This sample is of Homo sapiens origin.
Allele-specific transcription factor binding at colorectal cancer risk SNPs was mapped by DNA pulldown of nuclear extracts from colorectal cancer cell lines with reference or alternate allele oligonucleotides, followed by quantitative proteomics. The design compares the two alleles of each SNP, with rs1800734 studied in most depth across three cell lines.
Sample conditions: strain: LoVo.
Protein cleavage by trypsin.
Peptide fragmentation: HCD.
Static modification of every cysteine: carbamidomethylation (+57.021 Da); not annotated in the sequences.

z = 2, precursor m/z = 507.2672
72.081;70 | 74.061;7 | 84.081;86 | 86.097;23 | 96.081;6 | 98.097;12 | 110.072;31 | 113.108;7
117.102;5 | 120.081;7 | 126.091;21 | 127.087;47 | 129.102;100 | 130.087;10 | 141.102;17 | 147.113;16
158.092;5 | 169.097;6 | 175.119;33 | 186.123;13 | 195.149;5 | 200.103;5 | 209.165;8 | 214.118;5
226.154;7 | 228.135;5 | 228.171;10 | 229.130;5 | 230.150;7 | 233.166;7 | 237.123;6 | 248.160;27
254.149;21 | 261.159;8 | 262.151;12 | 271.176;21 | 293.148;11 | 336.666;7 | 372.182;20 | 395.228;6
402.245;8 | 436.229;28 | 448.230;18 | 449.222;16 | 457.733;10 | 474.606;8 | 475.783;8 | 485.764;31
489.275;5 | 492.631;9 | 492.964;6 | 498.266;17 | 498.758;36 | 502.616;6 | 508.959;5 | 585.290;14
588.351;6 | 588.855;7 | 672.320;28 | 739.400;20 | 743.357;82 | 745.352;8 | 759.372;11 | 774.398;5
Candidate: [+43.0058]-VKASHWSR
Confidence: 99%
Molecular formula: C44H68N16O12; Matched intensity: 48%; Measured neutral mass: 1012.520 Da
Explained peaks:
72.081;70 = Imm-V | 74.061;7 = unassigned | 84.081;86 = Imm-K-NH3 | 86.097;23 = unassigned | 96.081;6 = unassigned | 98.097;12 = unassigned | 110.072;31 = Imm-H | 113.108;7 = unassigned
117.102;5 = unassigned | 120.081;7 = unassigned | 126.091;21 = unassigned | 127.087;47 = unassigned | 129.102;100 = unassigned | 130.087;10 = unassigned | 141.102;17 = unassigned | 147.113;16 = unassigned
158.092;5 = y1-NH3 | 169.097;6 = unassigned | 175.119;33 = y1 | 186.123;13 = unassigned | 195.149;5 = unassigned | 200.103;5 = unassigned | 209.165;8 = unassigned | 214.118;5 = unassigned
226.154;7 = unassigned | 228.135;5 = unassigned | 228.171;10 = unassigned | 229.130;5 = unassigned | 230.150;7 = unassigned | 233.166;7 = unassigned | 237.123;6 = unassigned | 248.160;27 = unassigned
254.149;21 = b2-NH3 | 261.159;8 = unassigned | 262.151;12 = y2 | 271.176;21 = b2 | 293.148;11 = y4^2 | 336.666;7 = y5^2 | 372.182;20 = y6^2 | 395.228;6 = unassigned
402.245;8 = unassigned | 436.229;28 = y7^2 | 448.230;18 = y3 | 449.222;16 = unassigned | 457.733;10 = unassigned | 474.606;8 = unassigned | 475.783;8 = unassigned | 485.764;31 = unassigned
489.275;5 = unassigned | 492.631;9 = unassigned | 492.964;6 = unassigned | 498.266;17 = prec-H2O^2 | 498.758;36 = prec-NH3^2 | 502.616;6 = unassigned | 508.959;5 = unassigned | 585.290;14 = y4
588.351;6 = unassigned | 588.855;7 = unassigned | 672.320;28 = y5 | 739.400;20 = unassigned | 743.357;82 = y6 | 745.352;8 = unassigned | 759.372;11 = unassigned | 774.398;5 = unassigned